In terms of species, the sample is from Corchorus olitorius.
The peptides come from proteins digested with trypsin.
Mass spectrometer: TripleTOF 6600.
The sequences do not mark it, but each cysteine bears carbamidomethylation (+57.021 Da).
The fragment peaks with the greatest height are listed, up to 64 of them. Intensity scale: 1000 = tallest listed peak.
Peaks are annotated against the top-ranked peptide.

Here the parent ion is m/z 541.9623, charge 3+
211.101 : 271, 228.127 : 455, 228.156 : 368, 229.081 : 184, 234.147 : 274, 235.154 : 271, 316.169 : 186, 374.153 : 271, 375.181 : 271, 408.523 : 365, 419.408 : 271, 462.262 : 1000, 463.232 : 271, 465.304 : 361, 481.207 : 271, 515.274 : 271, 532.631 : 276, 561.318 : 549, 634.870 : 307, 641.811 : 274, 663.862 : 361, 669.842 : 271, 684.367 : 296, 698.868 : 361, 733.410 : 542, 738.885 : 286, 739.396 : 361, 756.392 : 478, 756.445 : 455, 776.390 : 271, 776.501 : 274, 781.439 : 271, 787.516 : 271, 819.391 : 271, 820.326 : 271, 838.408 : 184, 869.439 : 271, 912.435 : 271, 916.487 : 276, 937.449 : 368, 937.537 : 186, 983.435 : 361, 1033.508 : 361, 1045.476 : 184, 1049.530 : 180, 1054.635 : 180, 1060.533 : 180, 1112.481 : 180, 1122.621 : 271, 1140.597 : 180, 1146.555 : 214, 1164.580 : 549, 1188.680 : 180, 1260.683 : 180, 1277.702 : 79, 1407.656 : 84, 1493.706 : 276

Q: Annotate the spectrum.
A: 234.147 is y2 | 462.262 is y4 | 561.318 is y5 | 787.516 is y7 | 1140.597 is y10 | 634.870 is y11++ | 698.868 is y12++ | 228.127 is b2 | 1277.702 is b11 | 739.396 is b13++ | 1122.621 is y10-H2O | 1493.706 is y13-NH3 | 211.101 is b2-NH3 | 819.391 is b7-H2O | 820.326 is b7-NH3 | 1260.683 is b11-NH3

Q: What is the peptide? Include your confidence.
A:
  LNQQSHELIVDLSK - 0.99